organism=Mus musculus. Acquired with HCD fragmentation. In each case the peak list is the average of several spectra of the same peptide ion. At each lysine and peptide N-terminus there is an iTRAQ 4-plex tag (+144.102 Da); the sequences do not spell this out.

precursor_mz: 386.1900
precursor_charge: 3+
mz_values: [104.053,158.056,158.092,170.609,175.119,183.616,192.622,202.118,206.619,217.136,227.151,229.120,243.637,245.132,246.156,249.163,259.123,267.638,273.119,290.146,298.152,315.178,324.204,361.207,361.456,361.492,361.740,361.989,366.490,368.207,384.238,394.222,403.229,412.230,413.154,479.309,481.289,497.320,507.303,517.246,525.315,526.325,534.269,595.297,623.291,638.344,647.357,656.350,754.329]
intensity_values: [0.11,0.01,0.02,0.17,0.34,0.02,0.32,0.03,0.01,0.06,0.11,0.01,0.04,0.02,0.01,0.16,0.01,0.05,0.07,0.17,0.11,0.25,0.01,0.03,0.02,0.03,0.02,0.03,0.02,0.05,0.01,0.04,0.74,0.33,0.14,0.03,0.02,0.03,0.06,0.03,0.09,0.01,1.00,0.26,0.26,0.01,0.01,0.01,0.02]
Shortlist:
1) TS[Phospho]PLMLDR, probability 95%
PTMs: phosphorylation on S2; Elemental formula: C43[13C]3H82N12[15N]O17PS; Share of listed intensity explained: 74%; Protein: Serine/arginine repetitive matrix protein 2 (Srrm2, Q8BTI8)
Fragment annotation: Imm-M at 104.053, y1-NH3 at 158.092, y1 at 175.119, y3(2+) at 202.118, int LM-CO at 217.136, int LD at 229.120, int LM at 245.132, b1 at 246.156, y4-NH3(2+) at 259.123, y4(2+) at 267.638, y2-NH3 at 273.119, y2 at 290.146, b2-H3PO4 at 315.178, y3 at 403.229, b3-H3PO4 at 412.230, b2 at 413.154, y4-NH3 at 517.246, b4-H3PO4 at 525.315, b4-H3PO4 isotope at 526.325, y4 at 534.269, a4 at 595.297, b4 at 623.291, y5 at 647.357, b5-H3PO4 at 656.350, b5 at 754.329